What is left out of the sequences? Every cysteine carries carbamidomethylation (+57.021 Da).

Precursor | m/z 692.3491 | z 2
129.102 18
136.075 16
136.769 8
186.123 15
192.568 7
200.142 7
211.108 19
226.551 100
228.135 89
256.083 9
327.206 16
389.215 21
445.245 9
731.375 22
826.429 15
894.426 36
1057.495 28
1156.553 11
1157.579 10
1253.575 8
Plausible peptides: {"INVYYNEVGANK": 0.90}
Mods: none
Calculated monoisotopic mass: 1382.6830 Da
Precursor mass error: +0.4 ppm
Bonds covered: 5 of 11
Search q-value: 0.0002
Observed mass: 1382.684 Da
Residues the ladder does not order: I1-N2, N6-V8, G9-K12
Peak identities: 389.215 y4; 731.375 y7; 894.426 y8; 1057.495 y9; 1156.553 y10; 228.135 b2; 327.206 b3; 129.102 y1-H2O; 1253.575 y11-NH3; 211.108 b2-NH3; 200.142 a2; 136.075 imm. Y

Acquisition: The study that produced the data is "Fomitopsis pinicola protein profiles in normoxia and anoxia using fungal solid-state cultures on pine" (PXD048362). The sample derives from Fomitopsis pinicola. The peptides result from digestion with trypsin. Source instrument: Orbitrap Exploris 480.